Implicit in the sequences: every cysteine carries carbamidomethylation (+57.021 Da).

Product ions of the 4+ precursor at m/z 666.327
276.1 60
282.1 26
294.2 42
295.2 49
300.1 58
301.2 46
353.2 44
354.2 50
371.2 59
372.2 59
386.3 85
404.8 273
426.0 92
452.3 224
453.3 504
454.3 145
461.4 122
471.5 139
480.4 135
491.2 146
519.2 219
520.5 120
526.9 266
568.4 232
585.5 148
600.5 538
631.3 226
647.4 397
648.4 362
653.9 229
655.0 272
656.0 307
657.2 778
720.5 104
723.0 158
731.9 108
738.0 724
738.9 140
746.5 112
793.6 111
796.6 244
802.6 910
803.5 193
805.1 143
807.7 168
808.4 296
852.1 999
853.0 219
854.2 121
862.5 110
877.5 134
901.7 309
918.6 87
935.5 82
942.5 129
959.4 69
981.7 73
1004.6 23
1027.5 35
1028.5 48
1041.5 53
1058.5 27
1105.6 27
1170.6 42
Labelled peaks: y3 (386.3) | y7 (808.4) | y7^2 (404.8) | y8^2 (461.4) | y9^2 (526.9) | y10^2 (600.5) | y12^2 (738.0) | y13^2 (802.6) | y14^2 (852.1) | y14^3 (568.4) | y15^2 (901.7) | y16^2 (981.7) | y16^3 (655.0) | y20^3 (807.7) | b5^2 (300.1) | b8 (959.4) | b8^2 (480.4) | b9 (1058.5) | b12^2 (731.9) | y13-18^2 (793.6) | b3-17 (353.2) | b8-17 (942.5) | b9-17 (1041.5) | b10-17 (1170.6) | b12-18^2 (723.0) | b13-18^2 (796.6) | b15-18^2 (918.6)
Assignment: QLKDNTCVVEFQFMLPTSHPNR as its M+1 isotope
Est. probability: 90%
PTMs: only the fixed ones
Molecular formula: C116H181N33O35S2
Bonds covered: 12 of 21
Species: Homo sapiens
Measured neutral mass: 2661.279 Da (M+1 peak)

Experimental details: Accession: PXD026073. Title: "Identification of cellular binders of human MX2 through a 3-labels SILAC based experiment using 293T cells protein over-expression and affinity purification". The sample was obtained from Homo sapiens. Conditions of this sample: strain: 293T; material: cell lysate; extract: streptavidin affinity purification. The digestion used trypsin. Instrument of acquisition: LTQ Orbitrap Velos. Fragment m/z values are accurate only to about 0.5.